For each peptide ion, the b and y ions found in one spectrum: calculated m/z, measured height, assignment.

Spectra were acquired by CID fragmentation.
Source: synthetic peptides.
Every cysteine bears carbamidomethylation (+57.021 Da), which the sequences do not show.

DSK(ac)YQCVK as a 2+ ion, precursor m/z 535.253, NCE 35
(203.066 200) b2
(246.181 800) y2
(267.639 100) y4^2
(373.172 5400) b3
(406.212 3799) y3
(412.666 200) b6^2
(434.223 6899) y6^2
(462.200 400) b7^2
(477.739 1400) y7^2
(664.294 1200) b5
(697.334 10000) y5
(824.324 700) b6
(867.439 1200) y6
(923.393 2500) b7

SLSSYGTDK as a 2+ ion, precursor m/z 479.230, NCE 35
(201.123 2200) b2
(288.155 300) b3
(379.172 300) y7^2
(420.209 400) y4
(435.714 100) y8^2
(538.251 100) b5
(583.272 400) y5
(670.304 800) y6
(757.336 10000) y7

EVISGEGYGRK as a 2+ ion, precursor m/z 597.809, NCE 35
(229.118 1899) b2
(303.214 200) y2
(342.202 900) b3
(355.185 300) y6^2
(360.235 600) y3
(383.696 600) y7^2
(427.212 4399) y8^2
(429.234 400) b4
(483.754 10000) y9^2
(486.256 200) b5
(523.299 2000) y4
(524.757 900) b10^2
(533.288 1801) y10^2
(580.320 9199) y5
(615.298 900) b6
(709.363 2100) y6
(766.384 4600) y7
(835.383 900) b8
(853.416 8398) y8
(966.500 2600) y9
(1048.506 800) b10

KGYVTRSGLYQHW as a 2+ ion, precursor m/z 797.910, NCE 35
(342.156 1600) y2
(448.255 200) b4
(470.215 200) y3
(549.303 200) b5
(563.306 200) b10^2
(623.820 100) y10^2
(627.336 900) b11^2
(633.278 600) y4
(695.865 10000) b12^2
(705.404 6401) b6
(733.862 2600) y12^2
(746.362 200) y5
(849.458 300) b8
(890.416 600) y7
(962.542 1300) b9
(1046.517 400) y8
(1125.605 2400) b10
(1147.564 900) y9
(1246.633 400) y10
(1253.664 4299) b11
(1390.723 100) b12
(1409.696 200) y11
(1466.718 200) y12

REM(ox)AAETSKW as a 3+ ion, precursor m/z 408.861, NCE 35
(205.097 500) y1
(217.097 700) b3^2
(252.615 1899) b4^2
(261.140 900) y4^2
(286.151 200) b2
(288.134 10000) b5^2
(325.661 700) y5^2
(333.192 300) y2
(352.655 3701) b6^2
(361.179 400) y6^2
(396.698 9102) y7^2
(403.179 5898) b7^2
(420.224 900) y3
(433.186 1300) b3
(446.695 200) b8^2
(470.216 300) y8^2
(504.223 7900) b4
(510.743 1801) b9^2
(521.272 3201) y4
(534.737 200) y9^2
(575.261 1600) b5
(650.314 3999) y5
(704.303 600) b6

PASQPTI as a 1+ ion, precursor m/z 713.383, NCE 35
(233.150 200) y2
(256.129 500) b3
(330.202 3601) y3
(384.188 10000) b4
(458.261 600) y4
(481.241 800) b5
(545.293 500) y5
(582.288 1500) b6
(616.330 300) y6

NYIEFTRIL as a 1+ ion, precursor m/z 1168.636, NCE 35
(391.198 1400) b3
(401.287 300) y3
(502.335 1000) y4
(520.240 800) b4
(649.403 5898) y5
(667.309 600) b5
(768.356 600) b6
(778.446 300) y6
(891.530 1100) y7
(924.457 10000) b7
(1037.542 3999) b8
(1054.593 900) y8